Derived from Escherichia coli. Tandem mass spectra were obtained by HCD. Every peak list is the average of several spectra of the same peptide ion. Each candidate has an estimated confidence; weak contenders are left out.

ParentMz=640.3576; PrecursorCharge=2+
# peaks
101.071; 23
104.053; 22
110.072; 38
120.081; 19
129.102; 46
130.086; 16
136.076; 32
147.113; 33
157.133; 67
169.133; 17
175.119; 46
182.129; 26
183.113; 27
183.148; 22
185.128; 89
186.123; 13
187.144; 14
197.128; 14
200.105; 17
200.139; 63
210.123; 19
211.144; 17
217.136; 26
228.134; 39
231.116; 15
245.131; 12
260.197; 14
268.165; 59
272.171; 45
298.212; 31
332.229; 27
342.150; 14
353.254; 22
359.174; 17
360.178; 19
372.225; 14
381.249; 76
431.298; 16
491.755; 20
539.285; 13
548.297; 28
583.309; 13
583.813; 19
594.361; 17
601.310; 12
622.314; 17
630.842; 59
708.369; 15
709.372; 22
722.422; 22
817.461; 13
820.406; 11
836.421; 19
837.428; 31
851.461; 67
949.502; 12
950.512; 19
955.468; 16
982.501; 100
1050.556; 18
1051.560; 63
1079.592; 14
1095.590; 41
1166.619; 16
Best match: LAIMEQYVGKK
P(correct): 99%
Modified residues: none | Chemical formula: C58H98N14O16S | Matched intensity: 40% | Bond coverage: 9 of 10 | Source protein: Putative gluconeogenesis factor (ybhK, P75767) | Stretches of unproven order: G9-K10
Ions assigned: 101.071 Imm-Q; 104.053 Imm-M; 129.102 y1-H2O; 130.086 y1-NH3; 136.076 Imm-Y; 147.113 y1; 157.133 a2; 185.128 b2; 298.212 b3; 332.229 y3; 431.298 y4; 491.755 y8++; 548.297 y9++; 583.813 y10++; 594.361 y5; 722.422 y6; 851.461 y7; 982.501 y8; 1095.590 y9; 1166.619 y10